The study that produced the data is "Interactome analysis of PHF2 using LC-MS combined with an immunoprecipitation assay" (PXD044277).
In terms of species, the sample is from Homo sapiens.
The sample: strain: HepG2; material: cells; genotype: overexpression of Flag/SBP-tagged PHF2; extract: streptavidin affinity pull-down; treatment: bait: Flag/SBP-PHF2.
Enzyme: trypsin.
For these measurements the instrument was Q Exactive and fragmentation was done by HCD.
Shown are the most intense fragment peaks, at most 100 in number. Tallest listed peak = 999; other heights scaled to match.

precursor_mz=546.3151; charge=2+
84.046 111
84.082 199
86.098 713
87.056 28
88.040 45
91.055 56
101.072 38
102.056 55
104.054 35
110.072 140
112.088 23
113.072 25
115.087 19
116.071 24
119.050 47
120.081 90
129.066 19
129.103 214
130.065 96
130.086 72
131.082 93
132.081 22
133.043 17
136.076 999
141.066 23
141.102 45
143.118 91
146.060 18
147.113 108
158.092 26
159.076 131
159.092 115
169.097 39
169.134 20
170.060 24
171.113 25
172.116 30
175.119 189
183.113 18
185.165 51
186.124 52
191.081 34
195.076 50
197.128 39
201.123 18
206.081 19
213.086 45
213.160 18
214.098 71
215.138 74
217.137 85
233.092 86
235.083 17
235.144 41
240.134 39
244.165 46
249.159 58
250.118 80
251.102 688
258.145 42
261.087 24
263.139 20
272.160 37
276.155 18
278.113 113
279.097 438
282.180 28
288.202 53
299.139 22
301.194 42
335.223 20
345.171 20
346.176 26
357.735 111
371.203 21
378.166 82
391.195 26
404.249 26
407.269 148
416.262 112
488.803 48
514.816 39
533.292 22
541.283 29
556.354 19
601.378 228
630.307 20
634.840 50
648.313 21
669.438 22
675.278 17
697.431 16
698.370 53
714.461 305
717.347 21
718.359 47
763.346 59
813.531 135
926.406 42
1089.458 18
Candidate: DYVLK(+57.02)QIR (prob. 90%)
Modified residues: carbamidomethylation on K5 | Formula: C49H82N14O14 | Monoisotopic mass: 1090.6135 Da | Share of listed intensity explained: 56% | Cleavages seen: 7 of 7 | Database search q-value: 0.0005 | From protein: Acetyl-CoA carboxylase 1 (ACACA, Q13085) | Taxon: Homo sapiens | Order not fixed by the main ion series: none
Fragment assignments: 136.08 is immonium Y | 86.10 is immonium L/I | 251.10 is a2 | 279.10 is b2 | 714.46 is y5 | 601.38 is y4 | 175.12 is y1 | 407.27 is y6++ | 813.53 is y6 | 416.26 is y3 | 84.05 is immonium Q-NH3 | 357.74 is y5++ | 378.17 is b3 | 288.20 is y2 | 185.17 is int VL-CO | 488.80 is y7++ | 88.04 is a1 | 301.19 is y4++ | 235.14 is int YV-CO | 101.07 is immonium Q | 158.09 is y1-NH3 | 261.09 is b2-H2O | 112.09 is immonium R-NH3 | 263.14 is int YV | 213.16 is int VL | 697.43 is y5-NH3